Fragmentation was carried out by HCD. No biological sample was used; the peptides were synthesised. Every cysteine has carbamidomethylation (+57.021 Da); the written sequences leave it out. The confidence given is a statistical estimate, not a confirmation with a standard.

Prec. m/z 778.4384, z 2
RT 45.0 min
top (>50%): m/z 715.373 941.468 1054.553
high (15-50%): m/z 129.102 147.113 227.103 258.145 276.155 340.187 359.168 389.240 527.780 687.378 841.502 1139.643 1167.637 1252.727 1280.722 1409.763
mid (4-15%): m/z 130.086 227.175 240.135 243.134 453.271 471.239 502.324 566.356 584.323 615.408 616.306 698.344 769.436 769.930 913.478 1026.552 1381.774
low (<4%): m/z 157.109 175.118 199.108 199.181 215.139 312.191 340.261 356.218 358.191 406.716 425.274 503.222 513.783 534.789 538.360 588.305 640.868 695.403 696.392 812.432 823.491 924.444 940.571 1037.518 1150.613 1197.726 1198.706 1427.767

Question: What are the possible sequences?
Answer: RSDGSLVPELLLEK, confident, 99%

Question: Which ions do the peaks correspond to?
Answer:
- 129.102: y1-H2O
- 130.086: y1-NH3
- 147.113: y1
- 199.108: internal-PE-CO
- 199.181: internal-LL-CO
- 215.139: internal-EL-CO
- 227.103: internal-PE
- 227.175: internal-LL
- 243.134: internal-EL
- 258.145: y2-H2O
- 276.155: y2
- 340.187: internal-PEL
- 340.261: internal-LLL
- 356.218: internal-ELL
- 358.191: b7++
- 359.168: b3
- 389.240: y3
- 406.716: b8++
- 453.271: internal-PELL
- 471.239: b9++
- 502.324: y4
- 503.222: b5
- 527.780: b10++
- 566.356: internal-PELLL
- 584.323: b11++
- 615.408: y5
- 616.306: b6
- 640.868: b12++
- 687.378: a7
- 695.403: internal-PELLLE
- 698.344: b7-NH3
- 715.373: b7
- 769.436: precursor-H2O++
- 769.930: precursor-NH3++
- 812.432: b8
- 823.491: y7-H2O
- 841.502: y7
- 913.478: a9
- 924.444: b9-NH3
- 940.571: y8
- 941.468: b9
- 1026.552: a10
- 1037.518: b10-NH3
- 1054.553: b10
- 1139.643: a11
- 1150.613: b11-NH3
- 1167.637: b11
- 1252.727: a12
- 1280.722: b12
- 1381.774: a13
- 1409.763: b13

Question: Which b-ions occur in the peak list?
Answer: b3, b5, b6, b7, b8, b9, b10, b11, b12 and b13.

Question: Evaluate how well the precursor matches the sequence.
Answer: The error is +0.3 ppm, given a calculated m/z of 778.4381.

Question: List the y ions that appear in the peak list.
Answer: y1, y2, y3, y4, y5, y7 and y8.